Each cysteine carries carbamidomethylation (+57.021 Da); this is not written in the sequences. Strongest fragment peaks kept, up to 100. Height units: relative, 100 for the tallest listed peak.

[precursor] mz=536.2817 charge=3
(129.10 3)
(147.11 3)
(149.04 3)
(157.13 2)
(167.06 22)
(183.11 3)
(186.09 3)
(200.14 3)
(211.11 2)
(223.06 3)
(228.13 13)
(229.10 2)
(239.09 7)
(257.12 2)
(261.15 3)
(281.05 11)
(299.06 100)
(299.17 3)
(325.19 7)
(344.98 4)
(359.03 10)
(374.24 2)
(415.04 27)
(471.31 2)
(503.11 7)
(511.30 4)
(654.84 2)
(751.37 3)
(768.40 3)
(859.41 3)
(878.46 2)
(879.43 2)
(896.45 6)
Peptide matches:
- LNAANNLQQEHLNK [near certain]
Modified residues: none
Theoretical neutral mass: 1605.8223 Da
Precursor error: +0.6 ppm
Explained intensity: 20%
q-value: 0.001
Order not fixed by the main ion series: L1-N2, A4-L7, Q9-E10
Peak annotations: b2 (228.13) | y7 (896.45) | y4 (511.30) | a2 (200.14) | y1-H2O (129.10) | y6 (768.40) | y1 (147.11) | y2 (261.15) | b3 (299.17) | y6-NH3 (751.37) | y7-H2O (878.46) | y7-NH3 (879.43) | y3 (374.24) | y11++ (654.84) | b2-NH3 (211.11)

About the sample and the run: Protein digestion was performed with trypsin. Instrument: Q Exactive Plus.